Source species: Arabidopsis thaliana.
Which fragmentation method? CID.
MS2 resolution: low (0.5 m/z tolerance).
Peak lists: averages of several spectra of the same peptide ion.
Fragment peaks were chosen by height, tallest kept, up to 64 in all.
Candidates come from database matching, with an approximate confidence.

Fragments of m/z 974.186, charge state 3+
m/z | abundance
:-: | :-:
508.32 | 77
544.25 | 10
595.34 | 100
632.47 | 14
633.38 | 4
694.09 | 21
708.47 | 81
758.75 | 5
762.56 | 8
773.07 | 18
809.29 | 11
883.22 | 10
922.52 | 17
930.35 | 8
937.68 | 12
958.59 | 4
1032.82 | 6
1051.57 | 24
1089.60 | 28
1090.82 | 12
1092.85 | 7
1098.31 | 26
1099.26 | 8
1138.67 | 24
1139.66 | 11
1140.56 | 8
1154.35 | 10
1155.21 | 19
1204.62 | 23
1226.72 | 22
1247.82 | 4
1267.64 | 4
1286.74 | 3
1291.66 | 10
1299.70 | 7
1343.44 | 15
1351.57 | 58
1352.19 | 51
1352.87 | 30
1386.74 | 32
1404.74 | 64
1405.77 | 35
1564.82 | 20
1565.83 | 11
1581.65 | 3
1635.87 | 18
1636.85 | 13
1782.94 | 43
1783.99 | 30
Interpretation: [iTRAQ8plex]-TLIENTLDSIC[Carbamidomethyl]AFSDDIISGK[iTRAQ8plex] (99%)
Molecular formula: C113[13C]14H210N30[15N]2O43S; Protein match: Glucose-6-phosphate isomerase 1, chloroplastic (PGI1, Q8H103); Residues: 153-173; Order taken from the database: T1-I3, E4-L7, D15-I17, G20-K21
Ions assigned:
y2: 508.32
y3: 595.34
b3: 632.47
b3 isotope: 633.38
b10-H2O 2+: 694.09
y4: 708.47
y11 2+: 758.75
b13-H2O 2+: 883.22
b6-H2O: 958.59
y7: 1051.57
b7: 1089.60
b17-H2O 2+: 1098.31
y8: 1138.67
y8 isotope: 1139.66
b8: 1204.62
b20-H2O 2+: 1226.72
y9-H2O: 1267.64
b9: 1291.66
b10-H2O: 1386.74
b10: 1404.74
b10 isotope: 1405.77
b11: 1564.82
b11 isotope: 1565.83
b12: 1635.87
b12 isotope: 1636.85
b13: 1782.94
b13 isotope: 1783.99